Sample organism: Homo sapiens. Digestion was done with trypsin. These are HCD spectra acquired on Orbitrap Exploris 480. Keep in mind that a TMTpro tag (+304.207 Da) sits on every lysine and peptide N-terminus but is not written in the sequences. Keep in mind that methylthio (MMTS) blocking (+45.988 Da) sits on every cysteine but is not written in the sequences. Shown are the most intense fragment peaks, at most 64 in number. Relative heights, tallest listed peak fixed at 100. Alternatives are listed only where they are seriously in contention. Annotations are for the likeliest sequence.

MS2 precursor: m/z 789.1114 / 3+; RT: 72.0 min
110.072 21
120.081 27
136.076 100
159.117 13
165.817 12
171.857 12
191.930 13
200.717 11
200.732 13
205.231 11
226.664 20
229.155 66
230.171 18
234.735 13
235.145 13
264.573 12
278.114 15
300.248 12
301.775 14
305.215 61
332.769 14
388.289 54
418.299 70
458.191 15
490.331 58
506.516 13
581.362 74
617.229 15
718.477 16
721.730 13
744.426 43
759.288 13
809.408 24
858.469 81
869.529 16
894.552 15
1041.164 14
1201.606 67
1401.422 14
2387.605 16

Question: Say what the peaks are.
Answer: 229.16 -> y(2), 718.48 -> y(4), 418.30 -> b(1), 581.36 -> b(2), 744.43 -> b(3), 858.47 -> b(4), 1201.61 -> b(7), 278.11 -> internal YN, 458.19 -> internal NLDD, 490.33 -> internal GK, 136.08 -> immonium Y, 305.22 -> intact tag

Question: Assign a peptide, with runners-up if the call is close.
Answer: LYYNLDDIAYVGKPL, very strong

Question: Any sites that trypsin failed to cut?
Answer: No site was missed.

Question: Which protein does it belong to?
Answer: Lipoamide acyltransferase component of branched-chain alpha-keto acid dehydrogenase complex, mitochondrial (DBT, P11182), residues 121 to 135.